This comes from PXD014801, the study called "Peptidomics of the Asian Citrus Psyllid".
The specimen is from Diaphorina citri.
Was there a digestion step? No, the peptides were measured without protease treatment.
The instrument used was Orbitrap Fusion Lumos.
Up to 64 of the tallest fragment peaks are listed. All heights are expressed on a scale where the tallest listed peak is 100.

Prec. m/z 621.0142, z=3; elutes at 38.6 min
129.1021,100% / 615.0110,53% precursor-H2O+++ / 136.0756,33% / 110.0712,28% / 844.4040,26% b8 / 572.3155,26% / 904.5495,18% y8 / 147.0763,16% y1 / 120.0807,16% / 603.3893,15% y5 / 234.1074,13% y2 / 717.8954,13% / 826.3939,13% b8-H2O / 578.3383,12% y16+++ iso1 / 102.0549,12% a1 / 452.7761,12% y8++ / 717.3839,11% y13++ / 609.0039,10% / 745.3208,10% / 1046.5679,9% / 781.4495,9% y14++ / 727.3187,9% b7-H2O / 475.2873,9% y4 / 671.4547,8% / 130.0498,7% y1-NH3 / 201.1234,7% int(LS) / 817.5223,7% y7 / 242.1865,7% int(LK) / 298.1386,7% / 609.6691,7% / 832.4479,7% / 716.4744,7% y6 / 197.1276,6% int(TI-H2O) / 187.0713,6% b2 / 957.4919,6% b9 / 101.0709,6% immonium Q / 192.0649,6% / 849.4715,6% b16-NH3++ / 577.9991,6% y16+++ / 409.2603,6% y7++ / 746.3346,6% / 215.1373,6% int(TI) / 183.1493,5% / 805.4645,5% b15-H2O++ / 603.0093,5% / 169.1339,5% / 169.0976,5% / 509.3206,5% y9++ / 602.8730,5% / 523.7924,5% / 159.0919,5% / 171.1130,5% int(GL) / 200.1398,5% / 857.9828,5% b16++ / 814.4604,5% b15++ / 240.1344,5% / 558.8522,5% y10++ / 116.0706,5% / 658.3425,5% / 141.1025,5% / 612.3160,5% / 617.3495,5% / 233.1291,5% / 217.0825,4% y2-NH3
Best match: EGLKSDDVLSTIKKISQ
Probability correct: 99%
Modified residues: none | Chemical formula: C80H141N21O29 | Precursor mass error: +0.2 ppm | Intensity explained: 49% | Cleavages seen: 13 of 16 | Measured neutral mass: 1860.021 Da